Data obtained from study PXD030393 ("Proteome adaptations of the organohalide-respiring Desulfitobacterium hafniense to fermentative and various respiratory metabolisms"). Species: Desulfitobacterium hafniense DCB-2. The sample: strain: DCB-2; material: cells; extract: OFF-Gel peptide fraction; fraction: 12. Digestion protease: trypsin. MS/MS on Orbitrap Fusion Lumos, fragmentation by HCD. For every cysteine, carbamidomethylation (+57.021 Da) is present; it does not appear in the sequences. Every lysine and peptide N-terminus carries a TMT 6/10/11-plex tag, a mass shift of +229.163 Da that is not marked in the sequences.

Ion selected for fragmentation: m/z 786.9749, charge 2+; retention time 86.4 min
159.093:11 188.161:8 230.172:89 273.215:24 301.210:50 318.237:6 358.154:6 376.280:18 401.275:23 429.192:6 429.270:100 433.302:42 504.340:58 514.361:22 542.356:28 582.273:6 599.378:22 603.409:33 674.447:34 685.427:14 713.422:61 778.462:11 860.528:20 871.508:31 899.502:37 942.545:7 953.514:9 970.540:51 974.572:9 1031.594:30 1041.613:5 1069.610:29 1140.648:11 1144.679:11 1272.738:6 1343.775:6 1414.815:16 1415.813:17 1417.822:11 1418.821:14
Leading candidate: AQIGNWAVAGK
Assignment confidence: 99%
Formula: C66[13C]8H119N17[15N]2O18; Theoretical neutral mass: 1571.9190 Da; Precursor error: +10.4 ppm; Protein's organism: Desulfitobacterium hafniense; Measured neutral mass: 1571.935 Da; Residues whose order the peaks leave open: none
Identified fragments:
376.28: y1
433.30: y2
504.34: y3
603.41: y4
674.45: y5
860.53: y6
974.57: y7
1031.59: y8
1144.68: y9
1272.74: y10
301.21: b1
429.27: b2
542.36: b3
599.38: b4
713.42: b5
899.50: b6
970.54: b7
1069.61: b8
1140.65: b9
953.51: b7-17
273.22: a1
401.28: a2
514.36: a3
685.43: a5
871.51: a6
942.55: a7
1041.61: a8
778.46: p-17(2+)
358.15: int GNW
429.19: int GNWA
159.09: imm. W
230.17: intact tag